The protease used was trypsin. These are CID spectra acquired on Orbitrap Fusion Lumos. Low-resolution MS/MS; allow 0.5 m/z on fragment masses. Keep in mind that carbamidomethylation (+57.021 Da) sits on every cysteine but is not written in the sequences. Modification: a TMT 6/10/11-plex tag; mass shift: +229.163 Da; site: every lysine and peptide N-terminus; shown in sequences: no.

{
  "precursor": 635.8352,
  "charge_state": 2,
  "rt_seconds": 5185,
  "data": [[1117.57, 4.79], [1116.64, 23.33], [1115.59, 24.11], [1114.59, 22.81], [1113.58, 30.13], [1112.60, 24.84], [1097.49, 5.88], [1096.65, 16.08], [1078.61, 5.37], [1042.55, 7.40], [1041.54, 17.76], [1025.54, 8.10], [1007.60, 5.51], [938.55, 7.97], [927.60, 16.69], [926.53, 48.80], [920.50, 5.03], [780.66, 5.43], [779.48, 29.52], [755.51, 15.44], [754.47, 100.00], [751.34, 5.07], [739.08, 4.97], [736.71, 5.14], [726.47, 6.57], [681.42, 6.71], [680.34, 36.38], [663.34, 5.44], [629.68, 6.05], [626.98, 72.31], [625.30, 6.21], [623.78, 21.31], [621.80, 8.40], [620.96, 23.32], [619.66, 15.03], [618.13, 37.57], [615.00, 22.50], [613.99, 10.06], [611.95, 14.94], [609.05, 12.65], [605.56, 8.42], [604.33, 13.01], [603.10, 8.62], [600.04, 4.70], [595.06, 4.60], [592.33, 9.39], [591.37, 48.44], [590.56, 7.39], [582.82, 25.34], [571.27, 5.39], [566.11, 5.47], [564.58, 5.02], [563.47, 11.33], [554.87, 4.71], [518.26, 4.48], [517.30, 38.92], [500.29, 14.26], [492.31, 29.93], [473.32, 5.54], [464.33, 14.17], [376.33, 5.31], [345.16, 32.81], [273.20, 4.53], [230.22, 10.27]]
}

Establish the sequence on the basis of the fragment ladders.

The uncharged mass of the precursor at m/z 635.8352 (2+) is 1269.656 Da.

Take water plus a proton (19.018) as the start and read the y series from the C-terminus:
y? 517.30: +498.28 = residues left unassigned
y? 680.34: +163.04 = Y
y? 779.48: +99.14 = V
y? 926.53: +147.05 = F
From the final y ion to the full peptide (MH+): 344.13 = D with the terminal +229.16

The b series goes from the N-terminus, and its starting value is a proton (1.007):
b1 345.16: +344.15 = D with the terminal +229.16
b2 492.31: +147.15 = F
b3 591.37: +99.06 = V
b4 754.47: +163.10 = Y
b6 938.55: +184.08 = a gap that may be A + L/I, or P + S (this step gives no order)
b7 1025.54: +86.99 = S
b8 1096.65: +71.11 = A
What is left from the last b ion to MH+ less water: 156.00 = R

Partial sequence: DFVY{184.08}SAR.

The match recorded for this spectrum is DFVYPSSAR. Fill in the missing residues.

- PS: calculated 184.085, observed 184.08
Its calculated mass is 1269.656 Da, and the precursor gives 1269.656.

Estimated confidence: high
Labelled peaks:
* 345.16 = b1
* 464.33 = a2
* 492.31 = b2
* 500.29 = y5-NH3
* 517.30 = y5
* 518.26 = y5 13C
* 563.47 = a3
* 591.37 = b3
* 592.33 = b3 13C
* 626.98 = prec-H2O++
* 663.34 = y6-NH3
* 680.34 = y6
* 681.42 = y6 13C
* 726.47 = a4
* 754.47 = b4
* 755.51 = b4 13C
* 779.48 = y7
* 780.66 = y7 13C
* 920.50 = b6-H2O
* 926.53 = y8
* 927.60 = y8 13C
* 938.55 = b6
* 1007.60 = b7-H2O
* 1025.54 = b7
* 1078.61 = b8-H2O
* 1096.65 = b8
* 1097.49 = b8 13C